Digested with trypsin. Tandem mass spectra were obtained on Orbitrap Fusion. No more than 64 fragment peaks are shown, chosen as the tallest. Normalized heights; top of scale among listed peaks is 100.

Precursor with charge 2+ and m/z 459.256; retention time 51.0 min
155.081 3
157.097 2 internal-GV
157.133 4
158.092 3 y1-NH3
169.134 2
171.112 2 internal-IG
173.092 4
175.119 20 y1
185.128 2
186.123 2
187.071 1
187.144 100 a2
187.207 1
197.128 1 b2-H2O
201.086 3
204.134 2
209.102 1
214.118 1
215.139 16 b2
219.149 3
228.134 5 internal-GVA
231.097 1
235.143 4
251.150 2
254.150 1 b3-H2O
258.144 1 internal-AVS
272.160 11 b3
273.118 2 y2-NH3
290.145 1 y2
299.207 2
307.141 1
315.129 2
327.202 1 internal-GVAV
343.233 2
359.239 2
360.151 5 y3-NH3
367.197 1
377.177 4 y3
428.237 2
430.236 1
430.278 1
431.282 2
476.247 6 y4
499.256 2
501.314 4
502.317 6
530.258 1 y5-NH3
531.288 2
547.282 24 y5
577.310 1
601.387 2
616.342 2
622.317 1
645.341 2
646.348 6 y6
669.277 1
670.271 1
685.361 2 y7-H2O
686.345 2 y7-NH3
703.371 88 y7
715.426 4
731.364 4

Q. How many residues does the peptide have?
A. The peptide has 9 residues.

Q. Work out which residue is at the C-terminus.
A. That is arginine (R).

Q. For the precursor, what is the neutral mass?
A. Neutral mass = 2 × (m/z − 1.00728) = 916.497 Da.

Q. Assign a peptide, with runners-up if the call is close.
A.
  TIGVAVSDR | high
Apparently also in the isolation window: AENVAAAIR (2+), giving b2 201.086, b3 315.129, y3 359.239, y4 430.278, y5 501.314